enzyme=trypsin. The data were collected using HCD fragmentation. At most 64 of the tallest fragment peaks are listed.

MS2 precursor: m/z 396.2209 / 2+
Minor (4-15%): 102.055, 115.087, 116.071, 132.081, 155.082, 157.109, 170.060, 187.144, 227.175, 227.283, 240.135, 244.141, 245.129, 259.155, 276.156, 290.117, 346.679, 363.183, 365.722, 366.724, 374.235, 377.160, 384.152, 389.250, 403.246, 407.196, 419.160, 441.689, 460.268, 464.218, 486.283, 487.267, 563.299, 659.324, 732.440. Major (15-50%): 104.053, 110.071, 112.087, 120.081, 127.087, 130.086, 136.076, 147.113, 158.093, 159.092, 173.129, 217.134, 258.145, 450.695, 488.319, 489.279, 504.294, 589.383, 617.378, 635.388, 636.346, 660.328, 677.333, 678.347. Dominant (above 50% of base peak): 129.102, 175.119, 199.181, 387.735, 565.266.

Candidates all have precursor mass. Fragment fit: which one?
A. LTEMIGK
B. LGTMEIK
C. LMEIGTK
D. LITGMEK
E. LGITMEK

D fits best. b and y ions with a match: 2 for A, 2 for B, 4 for C, 7 for D and 4 for E.

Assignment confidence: secure, 99%
Annotation: 129.102 is y1-H2O, 199.181 is a2, 565.266 is y5, 147.113 is y1, 130.086 is y1-NH3, 104.053 is immonium M, 678.347 is y6, 258.145 is y2-H2O, 276.156 is y2, 464.218 is y4, 290.117 is int(TGM), 419.160 is int(TGME), 407.196 is y3, 227.175 is b2, 102.055 is immonium E